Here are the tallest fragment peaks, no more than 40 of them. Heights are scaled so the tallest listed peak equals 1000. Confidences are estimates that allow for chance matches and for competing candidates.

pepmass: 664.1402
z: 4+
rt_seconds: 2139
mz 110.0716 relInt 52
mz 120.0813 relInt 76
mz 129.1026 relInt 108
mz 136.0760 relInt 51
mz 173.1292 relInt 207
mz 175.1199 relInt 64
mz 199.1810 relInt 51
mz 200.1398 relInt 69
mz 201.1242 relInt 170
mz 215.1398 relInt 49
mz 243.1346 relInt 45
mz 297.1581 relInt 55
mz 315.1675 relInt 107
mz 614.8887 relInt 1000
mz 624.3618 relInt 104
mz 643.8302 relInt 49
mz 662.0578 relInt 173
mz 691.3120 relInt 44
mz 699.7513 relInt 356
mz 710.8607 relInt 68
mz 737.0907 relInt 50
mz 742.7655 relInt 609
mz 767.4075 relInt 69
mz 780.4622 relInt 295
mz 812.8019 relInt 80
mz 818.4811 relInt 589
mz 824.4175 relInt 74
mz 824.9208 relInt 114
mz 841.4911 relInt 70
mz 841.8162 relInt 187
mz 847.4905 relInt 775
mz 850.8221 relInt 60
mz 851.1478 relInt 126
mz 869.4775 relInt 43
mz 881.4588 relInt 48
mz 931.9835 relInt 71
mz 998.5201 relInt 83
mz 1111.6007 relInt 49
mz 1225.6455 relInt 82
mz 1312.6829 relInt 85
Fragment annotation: 175.12 = y1 +R, 614.89 = y11(2+), 624.36 = y16(3+), 662.06 = y17(3+) +L, 699.75 = y18(3+) +I, 742.77 = y19(3+) +E, 780.46 = y20(3+) +L, 818.48 = y21(3+) +N, 847.49 = y22(3+) +S, 201.12 = b2 +LS, 315.17 = b3 +N, 297.16 = b3-H2O, 173.13 = a2, 215.14 = int. LE-CO, 243.13 = int. LE, 110.07 = Imm-H
Top candidate: LSNLEILLEREDPVRLHALVAPR, very likely
Precursor mass error: +9.1 ppm
Explained intensity: 72%

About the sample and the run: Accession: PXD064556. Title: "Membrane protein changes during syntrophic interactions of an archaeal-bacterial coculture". The study covers Nitratidesulfovibrio vulgaris str. Hildenborough and Methanococcus maripaludis S2. Sample details: material: whole cells; medium: CCMA medium, anaerobic, 37 °C; time: stationary phase. The digesting enzyme was trypsin. The spectra come from Orbitrap Exploris 480, and fragmentation was by HCD.